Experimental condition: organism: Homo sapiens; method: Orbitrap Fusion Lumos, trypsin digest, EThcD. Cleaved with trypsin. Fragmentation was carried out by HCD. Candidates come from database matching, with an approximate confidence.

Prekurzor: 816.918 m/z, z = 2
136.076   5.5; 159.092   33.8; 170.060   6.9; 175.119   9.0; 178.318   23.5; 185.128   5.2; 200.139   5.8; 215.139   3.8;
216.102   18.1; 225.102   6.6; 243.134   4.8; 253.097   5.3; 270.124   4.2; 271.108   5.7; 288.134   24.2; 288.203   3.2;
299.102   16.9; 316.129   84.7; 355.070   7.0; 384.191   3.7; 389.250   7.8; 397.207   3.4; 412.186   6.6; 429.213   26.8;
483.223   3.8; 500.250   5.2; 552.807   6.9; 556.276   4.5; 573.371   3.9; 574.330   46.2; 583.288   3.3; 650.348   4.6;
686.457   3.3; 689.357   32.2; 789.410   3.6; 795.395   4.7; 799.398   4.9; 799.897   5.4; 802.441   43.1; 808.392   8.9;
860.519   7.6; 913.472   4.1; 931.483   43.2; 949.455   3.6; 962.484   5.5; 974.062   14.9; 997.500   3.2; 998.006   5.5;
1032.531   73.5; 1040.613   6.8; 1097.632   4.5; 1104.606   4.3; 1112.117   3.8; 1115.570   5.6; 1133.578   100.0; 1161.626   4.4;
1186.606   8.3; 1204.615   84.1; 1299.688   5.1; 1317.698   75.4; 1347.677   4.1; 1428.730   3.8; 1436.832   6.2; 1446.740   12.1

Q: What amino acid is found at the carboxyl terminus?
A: Arginine, i.e. R.

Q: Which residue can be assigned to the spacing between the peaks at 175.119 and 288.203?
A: The gap is 113.084, which matches leucine or isoleucine (L/I), residue mass 113.084.

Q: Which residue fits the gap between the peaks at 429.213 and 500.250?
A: The gap amounts to 71.037; the matching residue is alanine (A) at residue mass 71.037.

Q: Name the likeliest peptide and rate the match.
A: {"WELATTELDGQTLR": "99%"}

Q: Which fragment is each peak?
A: 159.092 -> W immonium, 175.119 -> y1, 185.128 -> internal LA, 215.139 -> internal TL, 243.134 -> internal EL, 288.134 -> a2, 288.203 -> y2, 316.129 -> b2, 389.250 -> y3, 429.213 -> b3, 500.250 -> b4, 574.330 -> y5, 583.288 -> b5-H2O, 650.348 -> y12-H2O++, 689.357 -> y6, 802.441 -> y7, 913.472 -> y8-H2O, 931.483 -> y8, 1032.531 -> y9, 1115.570 -> y10-H2O, 1133.578 -> y10, 1186.606 -> y11-H2O, 1204.615 -> y11, 1299.688 -> y12-H2O, 1317.698 -> y12, 1428.730 -> y13-H2O, 1446.740 -> y13

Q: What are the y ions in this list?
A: y1, y2, y3, y5, y6, y7, y8, y9, y10, y11, y12 and y13.

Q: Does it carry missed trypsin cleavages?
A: Zero.